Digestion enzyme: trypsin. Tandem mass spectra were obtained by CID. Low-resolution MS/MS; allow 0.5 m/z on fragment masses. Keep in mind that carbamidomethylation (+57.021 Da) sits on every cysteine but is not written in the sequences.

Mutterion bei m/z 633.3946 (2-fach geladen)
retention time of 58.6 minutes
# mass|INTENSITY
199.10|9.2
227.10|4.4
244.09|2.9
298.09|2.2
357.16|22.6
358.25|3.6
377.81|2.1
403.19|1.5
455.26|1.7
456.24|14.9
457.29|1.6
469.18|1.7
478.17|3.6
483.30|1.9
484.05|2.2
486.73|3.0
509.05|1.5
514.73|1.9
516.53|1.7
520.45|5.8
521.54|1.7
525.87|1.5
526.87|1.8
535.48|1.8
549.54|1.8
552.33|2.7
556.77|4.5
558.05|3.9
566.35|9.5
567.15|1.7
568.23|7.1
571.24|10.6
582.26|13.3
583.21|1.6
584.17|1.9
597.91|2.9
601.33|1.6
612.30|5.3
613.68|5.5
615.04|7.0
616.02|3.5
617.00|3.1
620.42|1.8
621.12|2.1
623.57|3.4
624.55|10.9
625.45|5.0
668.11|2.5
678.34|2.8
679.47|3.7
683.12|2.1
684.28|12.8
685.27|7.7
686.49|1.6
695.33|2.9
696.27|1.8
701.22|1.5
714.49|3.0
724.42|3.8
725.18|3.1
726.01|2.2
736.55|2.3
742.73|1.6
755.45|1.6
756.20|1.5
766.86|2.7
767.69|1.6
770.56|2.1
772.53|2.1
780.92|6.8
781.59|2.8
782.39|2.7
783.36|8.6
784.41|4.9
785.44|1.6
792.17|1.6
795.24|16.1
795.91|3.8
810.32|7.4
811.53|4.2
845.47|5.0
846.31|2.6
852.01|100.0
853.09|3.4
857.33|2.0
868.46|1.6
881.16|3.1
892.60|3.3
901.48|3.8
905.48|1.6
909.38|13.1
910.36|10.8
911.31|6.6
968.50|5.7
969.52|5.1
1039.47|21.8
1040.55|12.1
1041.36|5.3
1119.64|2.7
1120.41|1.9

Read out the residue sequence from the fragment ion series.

For precursor m/z 633.3946 and charge 2+: neutral mass 1264.775 Da.

We read the y series from the C-terminus, starting from water plus a proton (19.018):
y 357.16: +338.14 = a gap, not read here
y 456.24: +99.08 = V
y 571.24: +115.00 = D
y 684.28: +113.04 = L/I
y 783.36: +99.08 = V
y 968.50: +185.14 = a mass that would fit A + N, or G + K/Q
y 1039.47: +70.97 = A
Subtract the last y ion from the whole peptide (MH+): 226.31 = a mass that would fit E + P, or L/I + L/I

b-ion ladder, read starting at the N-terminus, from a single proton (1.007):
b2 227.10: +226.09 = a mass that would fit E + P, or L/I + L/I
b3 298.09: +70.99 = A
b 582.26: +284.17 = a mass that would fit F + H, or H + M(+15.99), or K/Q + R
b 695.33: +113.07 = L/I
b 810.32: +114.99 = D
b 909.38: +99.06 = V
b 1119.64: +210.26 = a mass that would fit L/I + P
(MH+ - H2O) less the final b ion: 128.13 = K/Q

Reading, N- to C-terminus: [gap 226.09]A[gap 185.14]VLDV[gap 210.26](K/Q) (unresolved stretches are given as masses). Leu and Ile weigh the same, so both are written L.

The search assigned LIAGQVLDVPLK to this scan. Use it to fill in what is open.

226.09 = LI (calculated 226.168)
185.14 = GQ (calculated 185.080)
210.26 = PL (calculated 210.137)
Whole peptide: calculated 1264.775 Da, measured 1264.775.

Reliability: 0.99
Peak assignments: {"357.16": "y(3)", "456.24": "y(4)", "571.24": "y(5)", "684.28": "y(6)", "783.36": "y(7)", "968.50": "y(9)", "1039.47": "y(10)", "227.10": "b(2)", "298.09": "b(3)", "582.26": "b(6)", "695.33": "b(7)", "810.32": "b(8)", "909.38": "b(9)", "1119.64": "b(11)", "678.34": "b(7)-NH3", "199.10": "a(2)", "624.55": "p-H2O 2+", "358.25": "y(3) isotope", "457.29": "y(4) isotope", "583.21": "b(6) isotope", "784.41": "y(7) isotope", "1040.55": "y(10) isotope"}